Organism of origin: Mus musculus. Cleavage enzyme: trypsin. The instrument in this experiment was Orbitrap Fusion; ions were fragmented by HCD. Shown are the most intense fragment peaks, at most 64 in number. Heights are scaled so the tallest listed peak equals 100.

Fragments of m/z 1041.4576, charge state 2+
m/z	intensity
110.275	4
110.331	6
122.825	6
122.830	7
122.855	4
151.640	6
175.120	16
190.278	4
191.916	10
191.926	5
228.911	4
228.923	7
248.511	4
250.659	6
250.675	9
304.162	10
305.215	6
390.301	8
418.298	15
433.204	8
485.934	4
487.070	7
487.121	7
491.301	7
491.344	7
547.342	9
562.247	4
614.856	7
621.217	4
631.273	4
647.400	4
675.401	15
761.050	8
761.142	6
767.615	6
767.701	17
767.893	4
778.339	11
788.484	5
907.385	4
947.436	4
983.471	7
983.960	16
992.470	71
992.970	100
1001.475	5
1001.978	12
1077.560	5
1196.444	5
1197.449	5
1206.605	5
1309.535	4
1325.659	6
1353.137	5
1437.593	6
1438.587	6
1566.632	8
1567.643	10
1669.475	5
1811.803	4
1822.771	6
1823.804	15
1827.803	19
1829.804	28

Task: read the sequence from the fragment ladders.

Precursor m/z 1041.4576, charge 2+, neutral mass 2080.901 Da.

The y ladder begins at 19.018 (water plus a proton) and is read from the C-terminus:
y1 175.120: +156.102 = R
y2 304.162: +129.042 = E
y3 433.204: +129.042 = E
y4 562.247: +129.043 = E
The gap from the last y ion to the whole peptide (MH+) is 1519.66, which corresponds to unidentified residues

The b-ion series, read from the N-terminus, with a start of 1.007 (one proton):
b1 418.298: +417.291 = L/I with the terminal +304.21
b2 547.342: +129.044 = E
b3 675.401: +128.059 = Q
b4 788.484: +113.083 = L/I
b6 1077.560: +289.076 = a gap, perhaps C(+57.02) + E
b7 1206.605: +129.045 = E

Across the two ladders, b 1206.605 to the complement of y 562.247: 314.06 = unidentified residues

These steps get as far as [TMTpro]-LEQL<gap 289.076>E<gap 314.06>EEER, leaving the gaps open. Read L as L or I.

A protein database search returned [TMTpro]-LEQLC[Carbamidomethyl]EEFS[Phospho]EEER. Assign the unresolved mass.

The gap of 289.076 is C[Carbamidomethyl]E, calculated 289.073.
The gap of 314.06 is FS[Phospho], calculated 314.067.
Calculated mass 2080.899 Da; observed 2080.901 Da.

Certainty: very strong
Annotated peaks:
| m/z | ion |
|---|---|
| 175.120 | y1 |
| 304.162 | y2 |
| 433.204 | y3 |
| 562.247 | y4 |
| 418.298 | b1 |
| 547.342 | b2 |
| 675.401 | b3 |
| 788.484 | b4 |
| 1077.560 | b6 |
| 1206.605 | b7 |
| 631.273 | y5-H3PO4 |
| 778.339 | y6-H3PO4 |
| 907.385 | y7-H3PO4 |
| 1196.444 | y9-H3PO4 |
| 1309.535 | y10-H3PO4 |
| 1437.593 | y11-H3PO4 |
| 1566.632 | y12-H3PO4 |
| 390.301 | a1 |
| 647.400 | a3 |
| 992.470 | parent-H3PO4 2+ |
| 305.215 | tag ion |
| 992.970 | parent-H3PO4 2+ isotope |
| 1197.449 | y9-H3PO4 isotope |
| 1438.587 | y11-H3PO4 isotope |
| 1567.643 | y12-H3PO4 isotope |